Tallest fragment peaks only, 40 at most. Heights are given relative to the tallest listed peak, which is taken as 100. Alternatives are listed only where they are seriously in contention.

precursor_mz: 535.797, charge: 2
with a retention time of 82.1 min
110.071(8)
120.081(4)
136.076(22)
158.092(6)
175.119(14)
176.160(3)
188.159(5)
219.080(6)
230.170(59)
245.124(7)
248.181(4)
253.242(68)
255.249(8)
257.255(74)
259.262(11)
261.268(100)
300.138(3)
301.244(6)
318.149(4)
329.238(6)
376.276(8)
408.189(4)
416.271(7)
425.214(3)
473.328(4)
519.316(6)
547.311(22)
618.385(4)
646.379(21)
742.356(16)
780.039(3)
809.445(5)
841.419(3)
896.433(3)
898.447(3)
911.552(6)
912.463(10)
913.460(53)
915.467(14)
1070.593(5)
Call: [TMT6plex]-VSMVYSR [99%]
Matched intensity: 35%
Backbone bonds with an ion: 6 of 6
Protein match: Delta(3,5)-Delta(2,4)-dienoyl-CoA isomerase, mitochondrial (MGAL_10B055141, A0A8B6EPU1)
Protein positions: 258-264
Residues the ladder does not order: none
Peak labels: [(136.076, "imm Y"), (158.092, "y1-NH3"), (175.119, "y1"), (230.170, "intact tag"), (245.124, "y2-NH3"), (300.138, "int. SMV-H2O"), (301.244, "a1"), (318.149, "int. SMV"), (329.238, "b1"), (408.189, "y3-NH3"), (416.271, "b2"), (425.214, "y3"), (519.316, "a3"), (547.311, "b3"), (618.385, "a4"), (646.379, "b4"), (742.356, "y6"), (809.445, "b5"), (1070.593, "p")]

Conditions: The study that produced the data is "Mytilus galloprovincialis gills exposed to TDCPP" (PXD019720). Biological source: Mytilus galloprovincialis. The sample: run type: fraction series; material: gills; mixed conditions: control, solvent control (acetone) and TDCPP 10 µg/L at 7 and 28 days; extract: high pH reversed-phase peptide fraction; fraction: fraction 6. Proteins were digested with trypsin. Which instrument? LTQ Orbitrap Elite.